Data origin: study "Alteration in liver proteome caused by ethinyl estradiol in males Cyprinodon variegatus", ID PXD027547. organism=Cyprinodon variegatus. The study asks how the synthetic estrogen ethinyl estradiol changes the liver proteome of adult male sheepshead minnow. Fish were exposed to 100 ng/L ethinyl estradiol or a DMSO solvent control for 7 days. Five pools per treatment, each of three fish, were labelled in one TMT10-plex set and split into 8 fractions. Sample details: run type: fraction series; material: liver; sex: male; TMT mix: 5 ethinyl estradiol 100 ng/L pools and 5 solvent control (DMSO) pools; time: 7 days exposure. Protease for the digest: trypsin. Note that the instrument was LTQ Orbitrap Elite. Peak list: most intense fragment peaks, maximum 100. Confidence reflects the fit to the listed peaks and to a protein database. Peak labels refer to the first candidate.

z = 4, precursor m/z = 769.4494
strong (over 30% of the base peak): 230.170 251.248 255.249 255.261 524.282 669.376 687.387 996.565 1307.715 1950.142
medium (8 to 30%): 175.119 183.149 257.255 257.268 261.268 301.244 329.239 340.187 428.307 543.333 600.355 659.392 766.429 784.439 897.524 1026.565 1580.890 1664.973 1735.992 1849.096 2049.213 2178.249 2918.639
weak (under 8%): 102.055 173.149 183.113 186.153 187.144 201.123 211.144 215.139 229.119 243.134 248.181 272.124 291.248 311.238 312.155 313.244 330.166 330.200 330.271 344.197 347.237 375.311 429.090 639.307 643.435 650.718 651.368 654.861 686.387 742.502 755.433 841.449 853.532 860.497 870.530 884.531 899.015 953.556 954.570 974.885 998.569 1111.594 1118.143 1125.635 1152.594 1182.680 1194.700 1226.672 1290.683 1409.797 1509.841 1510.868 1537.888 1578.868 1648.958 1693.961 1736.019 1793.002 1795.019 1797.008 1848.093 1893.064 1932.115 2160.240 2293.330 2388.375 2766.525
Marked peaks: y(1) +R 175.119, y(4) +SYV 524.282, y(5) +D 639.307, y(6) +K[TMT6plex] 996.565, y(7) +D 1111.594, y(9) +PV 1307.715, y(10) +K[TMT6plex] 1664.973, y(11) +A 1736.019, y(12) +L 1849.096, y(13) +T 1950.142, y(13)+++ 650.718, y(14) +V 2049.213, y(15) +E 2178.249, y(17) +PI 2388.375, y(17)++ 1194.700, b(1) +[TMT6plex]-V 329.239, b(2) +V 428.307, b(3) +D 543.333, b(4) +G 600.355, b(5) +S 687.387, b(6) +P 784.439, b(7) +I 897.524, b(8) +E 1026.565, b(9) +V 1125.635, b(10) +T 1226.672, b(13)++ +LAK[TMT6plex] 884.531, y(9)-NH3 1290.683, y(13)-H2O 1932.115, y(15)-H2O 2160.240, b(5)-H2O 669.376, b(6)-H2O 766.429, b(14)-NH3 1848.093, a(1) 301.244, a(5) 659.392, a(8) 998.569, prec++ 1537.888, int(VT-H2O) 183.113, int(PI-CO) 183.149, int(TL-CO) 187.144, int(VT) 201.123, int(PI) 211.144, int(TL) 215.139, int(EV) 229.119, int(IE) 243.134, int(VDG) 272.124, int(PVD) 312.155, int(EVT) 330.166, int(PIE) 340.187, int(TLAK[TMT6plex]) 643.435, immonium E 102.055, intact tag 230.170
Candidate peptides:
1. [TMT6plex]-VVDGSPIEVTLAK[TMT6plex]PVDK[TMT6plex]DSYVR (confidence 0.99)
Modified residues: a TMT 6/10/11-plex tag on the N-terminus, a TMT 6/10/11-plex tag on K13 and a TMT 6/10/11-plex tag on K17 | Molecular formula: C130[13C]12H235N30[15N]3O41 | Calculated mass: 3073.7632 Da | Share of listed intensity explained: 66% | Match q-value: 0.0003 | Protein: APOBEC1 complementation factor (A0A3Q2CSH6) | Residues: 291-312 | Neutral mass: 3073.768 Da